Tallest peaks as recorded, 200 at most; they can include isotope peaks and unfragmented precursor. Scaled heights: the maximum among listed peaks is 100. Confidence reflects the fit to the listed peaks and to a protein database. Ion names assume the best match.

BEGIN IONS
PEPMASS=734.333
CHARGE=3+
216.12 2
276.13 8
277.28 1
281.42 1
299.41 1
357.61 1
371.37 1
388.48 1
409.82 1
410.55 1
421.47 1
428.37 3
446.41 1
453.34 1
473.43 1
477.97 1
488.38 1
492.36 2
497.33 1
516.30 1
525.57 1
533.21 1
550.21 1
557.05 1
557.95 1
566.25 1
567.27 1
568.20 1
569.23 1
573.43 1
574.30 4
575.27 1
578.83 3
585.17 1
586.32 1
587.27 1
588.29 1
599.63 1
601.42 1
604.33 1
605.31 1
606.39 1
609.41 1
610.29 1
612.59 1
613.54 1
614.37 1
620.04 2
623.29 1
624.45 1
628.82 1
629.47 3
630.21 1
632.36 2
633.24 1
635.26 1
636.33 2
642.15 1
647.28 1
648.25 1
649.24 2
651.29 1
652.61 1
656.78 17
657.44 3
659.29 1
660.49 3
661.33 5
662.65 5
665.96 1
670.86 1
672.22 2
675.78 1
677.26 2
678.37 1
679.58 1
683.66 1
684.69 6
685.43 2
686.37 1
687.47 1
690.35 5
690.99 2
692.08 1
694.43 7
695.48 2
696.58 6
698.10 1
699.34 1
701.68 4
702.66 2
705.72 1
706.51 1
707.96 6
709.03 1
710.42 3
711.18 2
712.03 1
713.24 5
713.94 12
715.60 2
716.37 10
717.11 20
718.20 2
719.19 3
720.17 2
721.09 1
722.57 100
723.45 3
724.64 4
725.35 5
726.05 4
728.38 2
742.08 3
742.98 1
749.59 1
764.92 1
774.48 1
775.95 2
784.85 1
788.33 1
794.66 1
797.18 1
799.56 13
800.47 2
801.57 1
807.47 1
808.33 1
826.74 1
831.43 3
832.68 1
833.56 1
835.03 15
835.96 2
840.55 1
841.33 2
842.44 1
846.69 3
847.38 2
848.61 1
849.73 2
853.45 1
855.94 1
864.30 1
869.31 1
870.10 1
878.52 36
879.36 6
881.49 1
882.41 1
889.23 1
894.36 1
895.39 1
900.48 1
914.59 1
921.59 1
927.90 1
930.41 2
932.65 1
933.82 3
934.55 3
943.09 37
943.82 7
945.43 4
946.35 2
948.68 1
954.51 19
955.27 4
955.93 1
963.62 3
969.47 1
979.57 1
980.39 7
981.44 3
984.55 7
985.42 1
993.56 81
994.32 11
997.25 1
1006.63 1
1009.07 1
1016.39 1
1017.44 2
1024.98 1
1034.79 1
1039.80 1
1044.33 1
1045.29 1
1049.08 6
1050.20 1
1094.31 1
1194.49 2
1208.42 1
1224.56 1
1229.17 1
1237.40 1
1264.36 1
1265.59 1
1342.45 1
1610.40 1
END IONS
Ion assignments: 276.13: y2, 629.47: y5, 954.51: y8, 578.83: y10++, 660.49: y11++, 742.08: y12++, 799.56: y13++, 835.03: y14++, 878.52: y15++, 943.09: y16++, 993.56: y17++, 719.19: b7, 963.62: b17++, 710.42: y6-H2O, 984.55: y17-H2O++, 656.78: y17-H2O+++, 720.17: b7 isotope
Plausible peptides:
* NTTESADYYSDIIVHTDTR, probability 0.90
Modified residues: none
Theoretical neutral mass: 2199.9920 Da
Bond coverage: 11 of 18
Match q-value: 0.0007

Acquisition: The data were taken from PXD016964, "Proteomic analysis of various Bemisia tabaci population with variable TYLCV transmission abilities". Sample from Bemisia tabaci. Protein cleavage by trypsin. The mass spectrometer was LTQ Orbitrap Velos. The fragment scans are low resolution (about ±0.5 m/z).